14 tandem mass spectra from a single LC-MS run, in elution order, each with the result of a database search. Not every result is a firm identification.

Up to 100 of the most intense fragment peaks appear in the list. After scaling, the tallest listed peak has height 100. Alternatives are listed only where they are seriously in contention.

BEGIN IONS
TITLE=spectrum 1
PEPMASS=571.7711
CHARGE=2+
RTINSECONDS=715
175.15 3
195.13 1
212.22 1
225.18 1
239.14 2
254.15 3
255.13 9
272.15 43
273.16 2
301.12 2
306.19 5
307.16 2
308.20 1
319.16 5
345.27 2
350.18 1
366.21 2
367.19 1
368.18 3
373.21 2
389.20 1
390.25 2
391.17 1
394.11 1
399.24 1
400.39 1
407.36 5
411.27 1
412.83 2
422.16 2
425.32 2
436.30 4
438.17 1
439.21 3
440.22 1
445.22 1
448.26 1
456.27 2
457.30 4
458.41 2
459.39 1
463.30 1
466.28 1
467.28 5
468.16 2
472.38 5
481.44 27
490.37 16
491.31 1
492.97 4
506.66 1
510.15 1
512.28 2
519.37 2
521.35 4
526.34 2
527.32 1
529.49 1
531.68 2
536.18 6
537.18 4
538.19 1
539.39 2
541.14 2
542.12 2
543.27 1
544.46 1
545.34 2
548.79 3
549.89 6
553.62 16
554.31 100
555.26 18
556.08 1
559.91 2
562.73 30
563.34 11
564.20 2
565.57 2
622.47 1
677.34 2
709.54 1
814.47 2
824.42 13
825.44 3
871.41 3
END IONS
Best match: TGLGHRSDHY
Certainty: high, 99%
Calculated mass: 1141.5265 Da
Identified fragments:
- 254.15: b3-H2O
- 255.13: b3-NH3
- 272.15: b3
- 319.16: y2
- 436.30: y7(2+)
- 481.44: b9(2+)
- 492.97: y8(2+)
- 562.73: parent-H2O(2+)
- 677.34: y5
- 824.42: b8
- 825.44: b8 13C
- 871.41: y7

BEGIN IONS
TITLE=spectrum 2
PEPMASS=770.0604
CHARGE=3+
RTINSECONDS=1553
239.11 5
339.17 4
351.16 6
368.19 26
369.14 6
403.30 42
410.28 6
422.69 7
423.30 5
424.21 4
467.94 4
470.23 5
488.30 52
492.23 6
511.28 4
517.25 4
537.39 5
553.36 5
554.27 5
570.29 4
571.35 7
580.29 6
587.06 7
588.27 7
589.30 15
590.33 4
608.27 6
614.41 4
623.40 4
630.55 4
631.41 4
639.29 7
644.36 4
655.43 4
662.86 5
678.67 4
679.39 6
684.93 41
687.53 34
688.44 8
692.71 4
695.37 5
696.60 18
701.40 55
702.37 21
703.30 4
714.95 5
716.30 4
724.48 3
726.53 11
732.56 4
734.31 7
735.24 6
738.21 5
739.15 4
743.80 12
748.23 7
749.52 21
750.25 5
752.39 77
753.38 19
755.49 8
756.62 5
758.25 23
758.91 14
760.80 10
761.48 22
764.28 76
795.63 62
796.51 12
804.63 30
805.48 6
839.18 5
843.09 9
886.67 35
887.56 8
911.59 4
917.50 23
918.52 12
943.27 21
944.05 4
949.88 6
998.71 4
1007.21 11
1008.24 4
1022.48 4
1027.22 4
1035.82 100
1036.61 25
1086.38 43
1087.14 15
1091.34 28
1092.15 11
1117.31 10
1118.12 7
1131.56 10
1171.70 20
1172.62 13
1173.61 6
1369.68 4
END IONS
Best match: HTGQISTARPVQDTDSPRQTL
Certainty: high, 98%
Calculated mass: 2307.1567 Da
Identified fragments:
- 239.11: b2
- 517.25: y4
- 537.39: b5
- 614.41: y5
- 687.53: b13-H2O(2+)
- 696.60: b13(2+)
- 701.40: y6
- 702.37: y6 13C
- 726.53: b20(3+)
- 764.28: parent-H2O(3+)
- 795.63: b15-H2O(2+)
- 804.63: b15(2+)
- 843.09: y15(2+)
- 886.67: y16(2+)
- 917.50: y8
- 918.52: y8 13C
- 943.27: y17(2+)
- 1007.21: y18(2+)
- 1035.82: y19(2+)
- 1086.38: y20(2+)
- 1131.56: b11-NH3

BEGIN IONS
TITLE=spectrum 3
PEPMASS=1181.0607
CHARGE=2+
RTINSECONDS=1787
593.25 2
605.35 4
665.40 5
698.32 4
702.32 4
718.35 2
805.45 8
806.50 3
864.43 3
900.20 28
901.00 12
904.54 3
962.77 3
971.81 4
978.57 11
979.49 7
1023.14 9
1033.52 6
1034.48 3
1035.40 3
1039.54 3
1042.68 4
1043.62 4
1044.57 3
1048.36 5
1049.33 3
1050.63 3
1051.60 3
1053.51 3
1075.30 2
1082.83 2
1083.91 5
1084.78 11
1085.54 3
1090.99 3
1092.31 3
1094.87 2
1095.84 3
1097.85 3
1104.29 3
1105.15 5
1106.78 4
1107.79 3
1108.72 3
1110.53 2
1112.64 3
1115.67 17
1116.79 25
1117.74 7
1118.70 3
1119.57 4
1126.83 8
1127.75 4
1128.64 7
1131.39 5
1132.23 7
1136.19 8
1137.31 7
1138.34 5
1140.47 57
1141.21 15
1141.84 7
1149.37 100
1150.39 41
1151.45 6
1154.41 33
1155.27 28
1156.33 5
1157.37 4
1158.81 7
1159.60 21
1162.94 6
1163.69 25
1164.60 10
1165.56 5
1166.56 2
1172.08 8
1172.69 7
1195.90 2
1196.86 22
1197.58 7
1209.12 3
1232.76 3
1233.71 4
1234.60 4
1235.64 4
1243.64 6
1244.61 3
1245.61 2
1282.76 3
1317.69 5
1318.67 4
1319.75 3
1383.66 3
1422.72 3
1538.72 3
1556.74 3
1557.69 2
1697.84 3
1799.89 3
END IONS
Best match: EHRLEC[Carbamidomethyl]GANDM[Oxidation]KVSLGKC[Carbamidomethyl]QL
Certainty: fairly high, 90%
Calculated mass: 2360.1035 Da
Identified fragments:
- 605.35: y5
- 665.40: b5
- 718.35: y6
- 805.45: y7
- 806.50: y7 13C
- 864.43: b7-H2O
- 904.54: y8
- 1115.67: b19(2+)
- 1116.79: y19(2+)
- 1154.41: a10
- 1172.08: parent-H2O(2+)
- 1538.72: b13-H2O
- 1556.74: b13
- 1557.69: b13 13C

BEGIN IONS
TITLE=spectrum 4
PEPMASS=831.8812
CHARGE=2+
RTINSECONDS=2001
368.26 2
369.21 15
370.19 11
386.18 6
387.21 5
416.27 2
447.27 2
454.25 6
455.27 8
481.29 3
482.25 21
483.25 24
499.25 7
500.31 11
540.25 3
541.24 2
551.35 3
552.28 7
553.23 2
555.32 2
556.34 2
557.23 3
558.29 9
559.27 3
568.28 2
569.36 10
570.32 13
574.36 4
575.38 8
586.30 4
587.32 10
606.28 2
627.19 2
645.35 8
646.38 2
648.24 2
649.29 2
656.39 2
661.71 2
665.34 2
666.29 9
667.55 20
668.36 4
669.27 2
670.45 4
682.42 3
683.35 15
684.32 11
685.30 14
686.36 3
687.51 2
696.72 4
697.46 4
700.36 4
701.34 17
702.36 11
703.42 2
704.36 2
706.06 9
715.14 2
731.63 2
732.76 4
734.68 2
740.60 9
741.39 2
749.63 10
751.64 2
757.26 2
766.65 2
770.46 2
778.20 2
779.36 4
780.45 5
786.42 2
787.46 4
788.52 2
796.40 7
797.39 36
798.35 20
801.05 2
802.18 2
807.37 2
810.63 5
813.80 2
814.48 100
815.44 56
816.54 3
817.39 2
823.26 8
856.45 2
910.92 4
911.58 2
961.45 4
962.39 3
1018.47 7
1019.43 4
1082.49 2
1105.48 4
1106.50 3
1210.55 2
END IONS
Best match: VC[Carbamidomethyl]RAASGPGPEQEASF
Certainty: fairly high, 90%
Calculated mass: 1661.7468 Da
Identified fragments:
- 416.27: b3
- 540.25: b5-H2O
- 558.29: b5
- 559.27: b5 13C
- 645.35: b6
- 646.38: b6 13C
- 685.30: b7-NH3
- 686.36: b7-NH3 13C
- 706.06: b14(2+)
- 749.63: b15(2+)
- 961.45: y9
- 1018.47: y10
- 1019.43: y10 13C
- 1082.49: b11
- 1105.48: y11
- 1106.50: y11 13C

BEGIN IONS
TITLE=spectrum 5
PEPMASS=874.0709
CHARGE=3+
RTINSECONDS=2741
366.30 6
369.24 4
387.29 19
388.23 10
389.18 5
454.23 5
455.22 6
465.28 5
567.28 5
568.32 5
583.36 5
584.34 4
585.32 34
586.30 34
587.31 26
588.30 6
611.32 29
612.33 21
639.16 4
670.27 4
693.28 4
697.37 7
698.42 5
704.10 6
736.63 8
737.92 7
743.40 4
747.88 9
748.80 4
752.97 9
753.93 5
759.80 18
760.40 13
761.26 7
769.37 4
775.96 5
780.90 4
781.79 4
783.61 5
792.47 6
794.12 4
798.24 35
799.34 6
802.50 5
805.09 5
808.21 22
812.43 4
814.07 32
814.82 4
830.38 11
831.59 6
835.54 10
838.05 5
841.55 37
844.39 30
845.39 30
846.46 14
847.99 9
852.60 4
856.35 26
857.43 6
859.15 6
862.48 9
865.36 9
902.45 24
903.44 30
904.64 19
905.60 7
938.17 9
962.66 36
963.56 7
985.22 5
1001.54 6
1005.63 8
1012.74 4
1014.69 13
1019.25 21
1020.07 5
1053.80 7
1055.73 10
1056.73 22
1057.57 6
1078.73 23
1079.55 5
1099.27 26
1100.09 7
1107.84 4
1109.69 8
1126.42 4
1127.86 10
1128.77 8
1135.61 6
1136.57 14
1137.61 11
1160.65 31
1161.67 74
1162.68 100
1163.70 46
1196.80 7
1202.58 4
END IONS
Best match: VEHVKEEC[Carbamidomethyl]DRLGPGMADIC[Carbamidomethyl]KNY
Certainty: high, 99%
Calculated mass: 2619.1880 Da
Identified fragments:
- 366.30: b3
- 465.28: b4
- 697.37: y5
- 747.88: y13(2+)
- 798.24: y20(3+)
- 812.43: y6
- 814.07: b21(3+)
- 865.36: y7-H2O
- 962.66: b17(2+)
- 1005.63: y17-H2O(2+)
- 1014.69: y17(2+)
- 1019.25: b18(2+)
- 1078.73: y18(2+)
- 1099.27: b19(2+)
- 1126.42: b9
- 1127.86: y19(2+)

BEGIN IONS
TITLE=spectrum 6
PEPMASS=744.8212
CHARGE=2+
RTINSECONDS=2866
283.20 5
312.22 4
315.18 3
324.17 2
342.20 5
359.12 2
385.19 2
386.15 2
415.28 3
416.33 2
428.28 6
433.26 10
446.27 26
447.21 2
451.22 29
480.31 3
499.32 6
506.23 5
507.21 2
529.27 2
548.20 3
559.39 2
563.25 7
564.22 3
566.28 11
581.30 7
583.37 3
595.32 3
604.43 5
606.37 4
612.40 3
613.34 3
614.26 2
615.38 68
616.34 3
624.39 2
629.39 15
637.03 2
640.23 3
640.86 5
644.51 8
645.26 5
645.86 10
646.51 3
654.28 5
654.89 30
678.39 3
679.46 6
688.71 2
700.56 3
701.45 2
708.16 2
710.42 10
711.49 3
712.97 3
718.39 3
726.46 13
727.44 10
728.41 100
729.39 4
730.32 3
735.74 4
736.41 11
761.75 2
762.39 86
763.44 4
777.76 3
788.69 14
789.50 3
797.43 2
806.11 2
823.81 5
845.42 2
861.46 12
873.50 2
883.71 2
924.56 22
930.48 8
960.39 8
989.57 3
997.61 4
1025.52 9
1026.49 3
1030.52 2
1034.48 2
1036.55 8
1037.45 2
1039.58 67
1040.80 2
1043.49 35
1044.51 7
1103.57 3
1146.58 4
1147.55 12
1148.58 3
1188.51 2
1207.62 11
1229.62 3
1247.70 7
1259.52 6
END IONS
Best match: TQADIDDM[Oxidation]KIC[Carbamidomethyl]Y
Certainty: fairly high, 90%
Calculated mass: 1487.6272 Da
Identified fragments:
- 283.20: b3-H2O
- 342.20: y2
- 529.27: b5
- 566.28: y4-NH3
- 583.37: y4
- 644.51: b6
- 845.42: y6
- 960.39: y7
- 1034.48: b9
- 1147.55: b10
- 1148.58: b10 13C
- 1188.51: y9
- 1259.52: y10

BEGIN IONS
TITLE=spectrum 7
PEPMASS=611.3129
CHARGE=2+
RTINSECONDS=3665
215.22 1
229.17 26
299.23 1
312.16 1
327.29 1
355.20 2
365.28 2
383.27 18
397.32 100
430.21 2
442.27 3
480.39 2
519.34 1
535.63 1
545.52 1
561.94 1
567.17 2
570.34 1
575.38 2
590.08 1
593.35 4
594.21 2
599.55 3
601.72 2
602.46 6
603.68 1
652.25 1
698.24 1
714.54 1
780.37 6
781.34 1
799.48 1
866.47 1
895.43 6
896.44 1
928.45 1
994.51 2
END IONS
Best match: VGAVDPIM[Oxidation]EKF
Certainty: fairly high, 90%
Calculated mass: 1220.6111 Da
Identified fragments:
- 442.27: b5
- 602.46: parent-H2O(2+)
- 780.37: y6
- 895.43: y7
- 896.44: y7 13C

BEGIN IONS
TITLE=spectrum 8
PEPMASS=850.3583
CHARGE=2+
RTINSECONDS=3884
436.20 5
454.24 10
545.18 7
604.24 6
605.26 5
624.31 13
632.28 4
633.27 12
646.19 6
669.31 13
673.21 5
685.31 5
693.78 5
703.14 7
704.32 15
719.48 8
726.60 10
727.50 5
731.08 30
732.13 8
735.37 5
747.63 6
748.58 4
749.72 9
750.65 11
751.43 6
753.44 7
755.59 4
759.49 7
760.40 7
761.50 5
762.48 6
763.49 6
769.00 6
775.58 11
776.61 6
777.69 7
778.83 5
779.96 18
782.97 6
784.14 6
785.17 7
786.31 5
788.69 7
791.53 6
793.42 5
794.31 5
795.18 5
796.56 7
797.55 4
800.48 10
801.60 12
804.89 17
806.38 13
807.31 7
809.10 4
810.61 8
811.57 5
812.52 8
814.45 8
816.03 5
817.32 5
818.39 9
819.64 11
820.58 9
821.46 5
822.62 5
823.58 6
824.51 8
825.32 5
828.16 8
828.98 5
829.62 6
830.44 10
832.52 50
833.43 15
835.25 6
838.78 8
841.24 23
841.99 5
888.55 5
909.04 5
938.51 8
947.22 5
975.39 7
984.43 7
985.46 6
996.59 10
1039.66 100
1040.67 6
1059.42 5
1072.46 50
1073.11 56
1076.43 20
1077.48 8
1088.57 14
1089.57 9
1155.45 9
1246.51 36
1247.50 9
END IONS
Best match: AAC[Carbamidomethyl]LEGNC[Carbamidomethyl]AEGLGTNY
Certainty: fairly high, 90%
Calculated mass: 1698.6978 Da
Identified fragments:
- 436.20: y4-H2O
- 454.24: y4
- 545.18: b5
- 624.31: y6
- 735.37: y7-H2O
- 753.44: y7
- 806.38: y8-H2O
- 824.51: y8
- 825.32: y8 13C
- 841.24: parent-H2O(2+)
- 984.43: y9
- 1059.42: b10-NH3
- 1076.43: b10
- 1077.48: b10 13C
- 1155.45: y11
- 1246.51: b12
- 1247.50: b12 13C

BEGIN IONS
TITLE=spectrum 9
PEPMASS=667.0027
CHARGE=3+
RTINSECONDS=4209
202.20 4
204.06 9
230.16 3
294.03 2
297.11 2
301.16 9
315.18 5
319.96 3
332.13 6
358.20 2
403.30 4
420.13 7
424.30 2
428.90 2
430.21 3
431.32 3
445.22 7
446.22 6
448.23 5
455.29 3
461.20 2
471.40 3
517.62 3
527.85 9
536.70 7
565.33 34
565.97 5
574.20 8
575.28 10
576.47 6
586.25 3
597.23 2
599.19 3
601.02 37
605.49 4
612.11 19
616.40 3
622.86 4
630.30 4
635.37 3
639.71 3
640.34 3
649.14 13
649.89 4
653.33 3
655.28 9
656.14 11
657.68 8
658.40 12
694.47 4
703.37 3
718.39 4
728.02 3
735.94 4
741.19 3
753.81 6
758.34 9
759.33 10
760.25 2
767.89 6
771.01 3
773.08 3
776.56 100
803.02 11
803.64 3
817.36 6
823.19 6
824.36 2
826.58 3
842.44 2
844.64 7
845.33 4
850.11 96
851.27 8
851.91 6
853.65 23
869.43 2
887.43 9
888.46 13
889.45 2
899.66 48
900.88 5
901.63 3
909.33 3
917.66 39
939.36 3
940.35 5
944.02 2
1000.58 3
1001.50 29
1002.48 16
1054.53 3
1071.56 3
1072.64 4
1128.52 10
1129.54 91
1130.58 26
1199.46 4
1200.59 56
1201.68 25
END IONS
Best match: SNVFPRPSYQEEAVTKF
Certainty: high, 99%
Calculated mass: 1997.9847 Da
Identified fragments:
- 202.20: b2
- 301.16: b3
- 448.23: b4
- 565.33: y5
- 601.02: y10(2+)
- 612.11: b16(3+)
- 694.47: y6
- 728.02: y12(2+)
- 776.56: y13(2+)
- 803.02: b14(2+)
- 850.11: y14(2+)
- 853.65: b15(2+)
- 899.66: y15(2+)
- 917.66: b16(2+)

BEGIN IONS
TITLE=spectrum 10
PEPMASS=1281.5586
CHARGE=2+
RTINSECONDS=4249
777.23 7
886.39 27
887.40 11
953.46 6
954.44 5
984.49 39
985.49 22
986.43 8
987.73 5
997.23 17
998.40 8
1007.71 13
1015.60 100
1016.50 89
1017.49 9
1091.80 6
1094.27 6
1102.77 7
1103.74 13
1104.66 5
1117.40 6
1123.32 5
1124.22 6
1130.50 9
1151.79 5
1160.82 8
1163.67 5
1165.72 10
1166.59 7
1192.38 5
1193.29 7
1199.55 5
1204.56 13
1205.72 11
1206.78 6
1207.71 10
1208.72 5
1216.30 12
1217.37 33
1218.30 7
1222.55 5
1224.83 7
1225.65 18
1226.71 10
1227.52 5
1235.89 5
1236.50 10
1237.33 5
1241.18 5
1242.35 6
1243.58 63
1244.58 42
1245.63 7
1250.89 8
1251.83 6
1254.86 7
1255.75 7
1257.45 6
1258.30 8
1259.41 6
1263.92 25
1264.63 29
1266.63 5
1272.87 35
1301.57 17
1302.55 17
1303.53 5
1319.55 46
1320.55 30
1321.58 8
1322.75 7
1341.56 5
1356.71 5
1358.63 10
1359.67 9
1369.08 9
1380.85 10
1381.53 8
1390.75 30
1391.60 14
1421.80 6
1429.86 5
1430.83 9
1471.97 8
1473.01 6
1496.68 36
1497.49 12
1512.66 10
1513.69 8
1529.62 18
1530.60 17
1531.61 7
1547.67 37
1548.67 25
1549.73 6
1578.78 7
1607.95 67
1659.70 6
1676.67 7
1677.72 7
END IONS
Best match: ELSSDRLNC[Carbamidomethyl]EDIDEC[Carbamidomethyl]RTSSYL
Certainty: high, 99%
Calculated mass: 2561.1010 Da
Identified fragments:
- 886.39: y7
- 887.40: y7 13C
- 1015.60: y8
- 1130.50: y9
- 1204.56: b10
- 1205.72: b10 13C
- 1217.37: y20(2+)
- 1243.58: y10
- 1244.58: y10 13C
- 1272.87: parent-H2O(2+)
- 1301.57: b11-H2O
- 1319.55: b11
- 1320.55: b11 13C
- 1341.56: y11-NH3
- 1358.63: y11
- 1359.67: y11 13C
- 1529.62: b13-H2O
- 1547.67: b13
- 1548.67: b13 13C
- 1659.70: b14-NH3
- 1676.67: b14
- 1677.72: b14 13C

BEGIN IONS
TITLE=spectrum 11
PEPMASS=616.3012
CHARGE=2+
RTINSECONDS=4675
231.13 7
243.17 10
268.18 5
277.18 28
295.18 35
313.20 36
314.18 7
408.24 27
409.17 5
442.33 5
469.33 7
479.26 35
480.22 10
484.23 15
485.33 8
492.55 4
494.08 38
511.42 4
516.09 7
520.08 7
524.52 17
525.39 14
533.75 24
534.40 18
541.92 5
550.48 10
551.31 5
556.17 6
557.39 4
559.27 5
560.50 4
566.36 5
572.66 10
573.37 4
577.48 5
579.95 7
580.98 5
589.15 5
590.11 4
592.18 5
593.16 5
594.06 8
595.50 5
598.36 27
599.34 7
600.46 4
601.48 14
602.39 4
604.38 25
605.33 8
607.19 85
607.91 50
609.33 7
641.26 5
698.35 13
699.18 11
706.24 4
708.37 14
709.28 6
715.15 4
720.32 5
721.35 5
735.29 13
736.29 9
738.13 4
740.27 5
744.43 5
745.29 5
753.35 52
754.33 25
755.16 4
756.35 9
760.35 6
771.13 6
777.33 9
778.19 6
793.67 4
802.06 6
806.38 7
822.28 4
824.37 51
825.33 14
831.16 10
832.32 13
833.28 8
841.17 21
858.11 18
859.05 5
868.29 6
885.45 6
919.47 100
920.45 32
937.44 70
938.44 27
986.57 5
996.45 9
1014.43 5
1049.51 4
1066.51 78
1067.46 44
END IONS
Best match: GGPTPNTGAALEF
Certainty: high, 99%
Calculated mass: 1230.5881 Da
Identified fragments:
- 277.18: y2-H2O
- 295.18: y2
- 313.20: b4
- 408.24: y3
- 409.17: y3 13C
- 479.26: y4
- 480.22: y4 13C
- 708.37: y7
- 709.28: y7 13C
- 735.29: b9-H2O
- 753.35: b9
- 754.33: b9 13C
- 806.38: b10-H2O
- 824.37: b10
- 825.33: b10 13C
- 919.47: y9
- 920.45: y9 13C
- 937.44: b11
- 938.44: b11 13C
- 1049.51: b12-NH3
- 1066.51: b12
- 1067.46: b12 13C

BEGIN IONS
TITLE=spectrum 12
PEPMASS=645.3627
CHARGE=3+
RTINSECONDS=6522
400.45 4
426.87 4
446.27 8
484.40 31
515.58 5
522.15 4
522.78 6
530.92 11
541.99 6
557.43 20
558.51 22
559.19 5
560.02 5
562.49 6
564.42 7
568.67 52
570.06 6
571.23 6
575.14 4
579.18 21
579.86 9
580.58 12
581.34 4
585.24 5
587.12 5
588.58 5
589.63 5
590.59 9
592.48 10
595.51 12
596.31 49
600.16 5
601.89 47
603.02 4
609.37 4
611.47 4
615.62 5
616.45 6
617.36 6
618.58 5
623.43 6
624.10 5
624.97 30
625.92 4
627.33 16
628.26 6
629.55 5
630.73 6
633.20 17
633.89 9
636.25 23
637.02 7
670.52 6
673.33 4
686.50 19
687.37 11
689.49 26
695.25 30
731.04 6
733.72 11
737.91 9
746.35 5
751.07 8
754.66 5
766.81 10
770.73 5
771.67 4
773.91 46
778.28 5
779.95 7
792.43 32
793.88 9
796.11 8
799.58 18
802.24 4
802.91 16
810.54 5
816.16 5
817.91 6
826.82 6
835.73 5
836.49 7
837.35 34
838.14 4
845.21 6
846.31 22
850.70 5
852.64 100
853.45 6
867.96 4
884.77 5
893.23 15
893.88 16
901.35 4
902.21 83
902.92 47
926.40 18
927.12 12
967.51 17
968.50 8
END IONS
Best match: GPLDREAIDPALEGRIVL
Certainty: fairly high, 90%
Calculated mass: 1933.0633 Da
Identified fragments:
- 484.40: y9(2+) or b9(2+)
- 557.43: y5
- 568.67: b11(2+) or b16(3+)
- 601.89: b17(3+)
- 624.97: b12(2+) or y12-H2O(2+)
- 633.89: y12(2+)
- 686.50: y6
- 687.37: y6 13C
- 689.49: b13(2+) or y13-H2O(2+)
- 799.58: y7
- 852.64: b16(2+)
- 893.23: b17-H2O(2+)
- 902.21: b17(2+)
- 967.51: b9
- 968.50: b9 13C

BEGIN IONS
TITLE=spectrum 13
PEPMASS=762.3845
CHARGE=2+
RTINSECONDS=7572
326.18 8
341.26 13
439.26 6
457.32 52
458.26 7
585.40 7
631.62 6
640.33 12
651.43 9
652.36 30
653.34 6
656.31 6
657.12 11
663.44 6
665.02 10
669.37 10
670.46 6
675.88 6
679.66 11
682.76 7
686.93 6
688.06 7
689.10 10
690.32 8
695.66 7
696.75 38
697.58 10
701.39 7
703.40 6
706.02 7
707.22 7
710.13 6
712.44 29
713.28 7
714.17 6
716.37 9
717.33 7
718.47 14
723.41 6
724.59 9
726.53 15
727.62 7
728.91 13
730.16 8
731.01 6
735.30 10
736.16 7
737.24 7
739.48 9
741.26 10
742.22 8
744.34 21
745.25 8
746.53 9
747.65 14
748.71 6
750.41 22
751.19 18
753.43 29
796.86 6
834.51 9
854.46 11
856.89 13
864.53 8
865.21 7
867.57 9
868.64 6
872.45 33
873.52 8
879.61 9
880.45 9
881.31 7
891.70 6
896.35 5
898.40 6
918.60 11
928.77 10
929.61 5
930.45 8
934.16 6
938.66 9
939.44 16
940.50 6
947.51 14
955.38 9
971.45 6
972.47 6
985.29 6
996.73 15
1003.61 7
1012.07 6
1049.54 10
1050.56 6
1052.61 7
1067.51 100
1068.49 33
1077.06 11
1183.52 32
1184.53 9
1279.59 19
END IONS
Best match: LQVPDVDGDGAPDLL
Certainty: high, 99%
Calculated mass: 1522.7515 Da
Identified fragments:
- 341.26: b3
- 439.26: y4-H2O
- 457.32: y4
- 458.26: y4 13C
- 585.40: y6
- 652.36: b6
- 653.34: b6 13C
- 750.41: b7-NH3
- 753.43: parent-H2O(2+)
- 872.45: y9
- 873.52: y9 13C
- 939.44: b9
- 940.50: b9 13C
- 971.45: y10
- 1049.54: b11-H2O
- 1067.51: b11
- 1068.49: b11 13C
- 1183.52: y12
- 1184.53: y12 13C
- 1279.59: b13

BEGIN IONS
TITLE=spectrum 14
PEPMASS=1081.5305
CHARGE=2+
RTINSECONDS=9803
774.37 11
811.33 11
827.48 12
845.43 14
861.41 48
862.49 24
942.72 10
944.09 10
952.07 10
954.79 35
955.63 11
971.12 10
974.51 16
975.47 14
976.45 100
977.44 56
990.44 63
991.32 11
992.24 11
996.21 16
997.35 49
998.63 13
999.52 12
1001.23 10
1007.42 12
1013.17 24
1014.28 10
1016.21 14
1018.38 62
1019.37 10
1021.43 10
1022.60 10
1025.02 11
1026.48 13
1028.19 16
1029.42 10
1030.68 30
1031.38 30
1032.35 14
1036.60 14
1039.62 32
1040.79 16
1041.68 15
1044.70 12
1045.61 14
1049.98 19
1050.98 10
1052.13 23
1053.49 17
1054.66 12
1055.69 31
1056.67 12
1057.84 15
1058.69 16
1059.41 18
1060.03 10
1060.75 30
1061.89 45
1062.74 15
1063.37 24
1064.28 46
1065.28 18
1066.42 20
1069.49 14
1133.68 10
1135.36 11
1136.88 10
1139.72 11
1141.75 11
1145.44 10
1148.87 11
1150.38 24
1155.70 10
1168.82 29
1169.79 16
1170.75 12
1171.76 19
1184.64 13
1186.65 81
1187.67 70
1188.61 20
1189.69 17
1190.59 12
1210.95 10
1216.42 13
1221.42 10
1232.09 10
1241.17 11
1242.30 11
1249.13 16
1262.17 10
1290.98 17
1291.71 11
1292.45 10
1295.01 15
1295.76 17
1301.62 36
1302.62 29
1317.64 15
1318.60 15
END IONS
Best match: EFPTVATVEIVDPGDEPTVF
Certainty: low, 60%
Alternatives: something else (low, 40%)
Identified fragments:
- 827.48: b8-H2O
- 845.43: b8
- 861.41: y8
- 862.49: y8 13C
- 974.51: b9
- 976.45: y9
- 977.44: y9 13C
- 1186.65: b11
- 1187.67: b11 13C
- 1188.61: y11
- 1189.69: y11 13C
- 1301.62: b12
- 1302.62: b12 13C
- 1317.64: y12

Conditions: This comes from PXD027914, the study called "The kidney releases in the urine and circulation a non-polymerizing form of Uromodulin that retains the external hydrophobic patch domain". Species sampled: Homo sapiens. Immunoprecipitation with anti-THP+EHP antibody; urea denaturation, TCEP reduction, chloroacetamide alkylation, PNGase F deglycosylation, trypsin/LysC or chymotrypsin digestion, C18 cleanup; Orbitrap Fusion Lumos (CID or EThcD) or Exploris 480 with FAIMS. Proteins were proteolysed with chymotrypsin. Fragment ions were generated by CID. Fragment masses are of low resolution, good to about 0.5 m/z.